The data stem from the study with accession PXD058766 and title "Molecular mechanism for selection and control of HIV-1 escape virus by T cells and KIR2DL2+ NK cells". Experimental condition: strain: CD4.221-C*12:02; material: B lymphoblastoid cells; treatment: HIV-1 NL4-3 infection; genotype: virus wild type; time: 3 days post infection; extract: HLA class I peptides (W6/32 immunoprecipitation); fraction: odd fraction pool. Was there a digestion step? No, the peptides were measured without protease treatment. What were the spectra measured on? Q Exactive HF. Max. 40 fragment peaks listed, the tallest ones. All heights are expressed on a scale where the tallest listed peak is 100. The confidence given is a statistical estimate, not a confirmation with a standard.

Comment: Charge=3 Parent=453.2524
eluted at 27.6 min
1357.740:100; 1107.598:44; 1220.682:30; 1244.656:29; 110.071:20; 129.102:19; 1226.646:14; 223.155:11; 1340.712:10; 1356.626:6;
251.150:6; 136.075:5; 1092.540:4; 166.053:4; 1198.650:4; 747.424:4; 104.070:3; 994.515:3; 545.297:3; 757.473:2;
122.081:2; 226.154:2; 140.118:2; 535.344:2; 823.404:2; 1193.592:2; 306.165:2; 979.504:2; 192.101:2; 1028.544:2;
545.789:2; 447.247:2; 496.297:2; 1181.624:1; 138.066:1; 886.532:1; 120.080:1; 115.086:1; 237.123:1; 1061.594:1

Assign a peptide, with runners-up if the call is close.
HIKRPDDRAHL (99%)

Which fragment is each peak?
immonium H = 110.07; a_2+ = 223.16; b_2+ = 251.15; y_5++ = 306.17; parent-H2O+++ = 447.25; y_4+ = 496.30; b_4+ = 535.34; b_9++ = 545.30; y_9-NH3++ = 545.79; b_6+ = 747.42; y_7+ = 823.40; y_8+ = 979.50; y_9+ = 1107.60; a_10+ = 1198.65; y_10+ = 1220.68; b_10+ = 1226.65; parent+ = 1357.74

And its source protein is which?
BTB/POZ domain-containing adapter for CUL3-mediated RhoA degradation protein 3 (KCTD10, Q9H3F6, Homo sapiens), residues 301 to 311.